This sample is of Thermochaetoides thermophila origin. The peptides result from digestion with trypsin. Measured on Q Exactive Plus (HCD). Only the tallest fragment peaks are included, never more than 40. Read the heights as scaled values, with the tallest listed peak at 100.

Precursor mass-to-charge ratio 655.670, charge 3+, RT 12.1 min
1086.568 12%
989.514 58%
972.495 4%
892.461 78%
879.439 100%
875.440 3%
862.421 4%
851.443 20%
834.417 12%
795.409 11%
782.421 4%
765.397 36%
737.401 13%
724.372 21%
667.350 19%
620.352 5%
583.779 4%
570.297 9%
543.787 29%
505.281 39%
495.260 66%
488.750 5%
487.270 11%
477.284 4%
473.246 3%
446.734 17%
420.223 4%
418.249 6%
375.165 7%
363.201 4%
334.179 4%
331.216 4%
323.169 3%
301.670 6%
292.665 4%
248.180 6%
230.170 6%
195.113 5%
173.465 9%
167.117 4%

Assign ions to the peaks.
y4 473.246, y5 570.297, y6 667.350, y6++ 334.179, y7 724.372, y8 795.409, y9 892.461, y9++ 446.734, y10 989.514, y10++ 495.260, y11 1086.568, y11++ 543.787, b1 331.216, b2 418.249, b3 505.281, b5 765.397, b6 879.439, y9-NH3 875.440, y10-NH3 972.495, b3-H2O 487.270, b6-NH3 862.421, a3 477.284, a5 737.401, a6 851.443, int(PP-CO) 167.117, int(PP) 195.113, int(PPAG) 323.169, int(PPPA) 363.201, int(PYN) 375.165, int(PPPAG) 420.223, cleaved tag 230.170

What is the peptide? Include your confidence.
[TMT6plex]-TSSPYNPPPAGPPPSNR (very high, 99%)